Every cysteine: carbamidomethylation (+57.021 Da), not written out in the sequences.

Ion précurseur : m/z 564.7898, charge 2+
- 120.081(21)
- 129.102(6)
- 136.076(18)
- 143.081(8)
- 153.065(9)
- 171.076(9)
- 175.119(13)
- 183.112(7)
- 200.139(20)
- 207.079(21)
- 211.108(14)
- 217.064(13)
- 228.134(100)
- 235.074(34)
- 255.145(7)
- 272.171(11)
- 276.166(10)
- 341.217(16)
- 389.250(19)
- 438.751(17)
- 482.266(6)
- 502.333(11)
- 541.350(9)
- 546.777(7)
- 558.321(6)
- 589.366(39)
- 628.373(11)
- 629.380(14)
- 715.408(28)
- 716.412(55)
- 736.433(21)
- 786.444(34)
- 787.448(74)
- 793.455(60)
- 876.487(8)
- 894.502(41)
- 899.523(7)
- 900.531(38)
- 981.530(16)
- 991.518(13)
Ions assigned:
* 175.12 = y1 +R
* 276.17 = y2 +T
* 389.25 = y3 +L
* 502.33 = y4 +I
* 589.37 = y5 +S
* 736.43 = y6 +F
* 793.46 = y7 +G
* 894.50 = y8 +T
* 981.53 = y9 +S
* 235.07 = b2 +M[+15.9949]S
* 876.49 = y8-18
* 438.75 = y8-18(2+)
* 482.27 = y9-18(2+)
* 171.08 = b2-64
* 217.06 = b2-18
* 207.08 = a2
* 120.08 = imm. F
Suggested sequence: M[+15.9949]STGFSILTR - confident
Mods: oxidation on M1
Monoisotopic mass: 1127.5645 Da
Mass error: +0.5 ppm
Explained intensity: 41%
Bonds covered: 9 of 9
Organism: Marchantia polymorpha
Neutral mass: 1127.565 Da
Residues whose order the peaks leave open: none
Probable second peptide in the scan: LNIASSGVLPR [z=2] - b2 228.13, y2 272.17, b3 341.22, y6 628.37, y7 715.41, y8 786.44, y9 899.52

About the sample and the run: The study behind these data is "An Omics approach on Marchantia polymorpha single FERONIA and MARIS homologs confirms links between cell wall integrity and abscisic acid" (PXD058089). Biological source: Marchantia polymorpha. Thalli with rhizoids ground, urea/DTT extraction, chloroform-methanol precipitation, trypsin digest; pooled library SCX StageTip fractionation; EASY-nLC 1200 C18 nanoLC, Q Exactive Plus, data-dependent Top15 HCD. Experimental condition: run type: fraction series; material: thallus with rhizoids; pooled conditions: Tak-1, Tak-2, Mpfer-1, Mpmri-1; extract: strong cation exchange fractionation; fraction: SCX fraction 8. Protease: trypsin. Acquisition: HCD on Q Exactive Plus.